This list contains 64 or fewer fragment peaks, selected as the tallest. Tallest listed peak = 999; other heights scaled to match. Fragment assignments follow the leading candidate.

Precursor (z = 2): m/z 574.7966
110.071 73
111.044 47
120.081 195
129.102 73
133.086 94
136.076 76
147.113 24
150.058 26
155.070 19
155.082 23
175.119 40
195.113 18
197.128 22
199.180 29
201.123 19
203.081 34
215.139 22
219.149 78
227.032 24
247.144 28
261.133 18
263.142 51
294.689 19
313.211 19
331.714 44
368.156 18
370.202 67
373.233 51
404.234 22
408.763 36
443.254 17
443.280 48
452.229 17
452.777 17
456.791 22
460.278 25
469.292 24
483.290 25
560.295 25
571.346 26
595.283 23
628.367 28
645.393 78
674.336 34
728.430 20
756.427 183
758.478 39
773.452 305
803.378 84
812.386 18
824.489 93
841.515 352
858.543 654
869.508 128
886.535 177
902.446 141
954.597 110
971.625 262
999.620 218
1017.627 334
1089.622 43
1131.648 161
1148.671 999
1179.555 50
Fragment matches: y1+ +R = 175.12, y4+ +HFT = 560.30, y5+ +N = 674.34, y6+ +E = 803.38, y7+ +V = 902.45, b2+ +FV = 247.14, a2+ = 219.15, imm(H) = 110.07, imm(F) = 120.08
Suggested sequence: FVVENHFTR - 90%
Modified residues: none
Formula: C53H77N15O14
Calculated mass: 1147.5774 Da
Matched intensity: 11%
Bonds covered: 5 of 8
From protein: Collagen alpha-3(VI) chain (COL6A3, P12111)
Measured neutral mass: 1147.579 Da
Residues the ladder does not order: F1-V2, H6-T8

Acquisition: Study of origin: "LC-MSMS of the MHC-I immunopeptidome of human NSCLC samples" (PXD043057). Sampled organism(s): Homo sapiens. Sample details: material: lung tumor tissue; clinical group: non-small cell lung carcinoma; extract: MHC class I immunoprecipitation (W6/32), eluted peptides. The spectra come from peptides that were not subjected to protease digestion. Spectrometer: orbitrap.